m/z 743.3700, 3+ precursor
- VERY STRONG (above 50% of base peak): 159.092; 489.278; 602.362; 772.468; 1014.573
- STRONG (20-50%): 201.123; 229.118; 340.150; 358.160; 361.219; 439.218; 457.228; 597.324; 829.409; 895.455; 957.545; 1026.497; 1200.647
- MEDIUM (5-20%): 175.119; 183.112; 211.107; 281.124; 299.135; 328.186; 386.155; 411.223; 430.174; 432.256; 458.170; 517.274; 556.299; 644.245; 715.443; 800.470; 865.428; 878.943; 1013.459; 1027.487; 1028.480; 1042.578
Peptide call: [Carbamyl]-EVEVVPSNMWGGQGLLGASVR (prob. 0.90)
Modified residues: carbamylation on the N-terminus
Elemental formula: C96H154N28O31S
Theoretical neutral mass: 2227.1056 Da
Mass error: -7.8 ppm
Explained intensity: 62%
Bonds covered: 10 of 20
Organism: Homo sapiens
Interpreted peaks: y1+ +R at 175.119 | y3+ +SV at 361.219 | y4+ +A at 432.256 | y5+ +G at 489.278 | y6+ +L at 602.362 | y7+ +L at 715.443 | y8+ +G at 772.468 | y10+ +GQ at 957.545 | y11+ +G at 1014.573 | y12+ +W at 1200.647 | b9+ at 1028.480 | int VE-CO at 201.123 | int VE-H2O at 211.107 | int VE at 229.118 | int PSN-H2O at 281.124 | int PSN at 299.135 | int VEV at 328.186 | int PSNM at 430.174 | W immonium at 159.092

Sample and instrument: The sample was sourced from Homo sapiens. Enzyme: trypsin. Fragmentation mode: HCD.